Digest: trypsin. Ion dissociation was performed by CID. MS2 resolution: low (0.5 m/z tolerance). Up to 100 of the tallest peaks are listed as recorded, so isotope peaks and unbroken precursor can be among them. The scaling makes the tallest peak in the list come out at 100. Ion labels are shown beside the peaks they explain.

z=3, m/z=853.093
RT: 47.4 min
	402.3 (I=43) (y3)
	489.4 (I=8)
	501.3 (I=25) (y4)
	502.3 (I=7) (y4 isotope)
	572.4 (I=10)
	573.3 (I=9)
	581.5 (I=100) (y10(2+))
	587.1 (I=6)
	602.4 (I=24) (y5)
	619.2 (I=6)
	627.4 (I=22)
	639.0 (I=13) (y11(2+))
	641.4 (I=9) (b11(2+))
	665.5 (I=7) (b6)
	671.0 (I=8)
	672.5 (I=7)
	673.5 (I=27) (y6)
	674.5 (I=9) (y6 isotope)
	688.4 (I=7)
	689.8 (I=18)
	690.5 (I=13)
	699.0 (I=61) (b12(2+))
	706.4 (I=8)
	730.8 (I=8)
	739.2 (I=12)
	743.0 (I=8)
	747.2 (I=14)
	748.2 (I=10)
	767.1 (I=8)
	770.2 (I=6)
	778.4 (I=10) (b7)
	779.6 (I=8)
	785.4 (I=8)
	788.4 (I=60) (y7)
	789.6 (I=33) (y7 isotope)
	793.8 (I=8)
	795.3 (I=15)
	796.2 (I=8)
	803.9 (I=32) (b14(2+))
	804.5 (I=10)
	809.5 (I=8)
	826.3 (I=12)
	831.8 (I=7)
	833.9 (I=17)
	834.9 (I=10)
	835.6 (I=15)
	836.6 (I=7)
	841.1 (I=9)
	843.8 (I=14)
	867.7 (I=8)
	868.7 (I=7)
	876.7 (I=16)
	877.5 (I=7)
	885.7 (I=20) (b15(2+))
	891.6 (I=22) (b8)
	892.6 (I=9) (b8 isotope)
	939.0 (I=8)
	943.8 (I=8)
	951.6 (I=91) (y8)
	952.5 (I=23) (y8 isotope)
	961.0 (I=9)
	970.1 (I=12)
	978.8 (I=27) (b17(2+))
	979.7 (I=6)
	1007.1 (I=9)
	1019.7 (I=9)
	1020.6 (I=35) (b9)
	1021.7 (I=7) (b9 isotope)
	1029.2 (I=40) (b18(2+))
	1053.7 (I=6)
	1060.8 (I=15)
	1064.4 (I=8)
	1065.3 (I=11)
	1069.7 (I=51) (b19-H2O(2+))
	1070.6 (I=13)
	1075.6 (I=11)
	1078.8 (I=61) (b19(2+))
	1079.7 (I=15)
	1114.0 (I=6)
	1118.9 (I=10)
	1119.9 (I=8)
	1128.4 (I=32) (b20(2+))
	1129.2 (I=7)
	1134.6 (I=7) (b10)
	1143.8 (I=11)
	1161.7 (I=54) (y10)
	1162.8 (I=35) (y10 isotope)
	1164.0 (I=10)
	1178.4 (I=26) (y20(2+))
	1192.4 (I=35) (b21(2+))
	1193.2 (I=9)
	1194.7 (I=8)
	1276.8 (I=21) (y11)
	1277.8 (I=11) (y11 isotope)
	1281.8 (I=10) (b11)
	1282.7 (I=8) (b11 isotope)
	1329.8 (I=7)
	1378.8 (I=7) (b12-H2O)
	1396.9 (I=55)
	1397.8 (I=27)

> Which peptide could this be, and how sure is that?
TTC(cam)SSKILENFDPIYDATVVQR
Posterior probability: 0.99

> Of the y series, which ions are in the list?
y3, y4, y5, y6, y7, y8, y10, y11 and y20.

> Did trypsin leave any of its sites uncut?
Number missed: 1, directly after K6.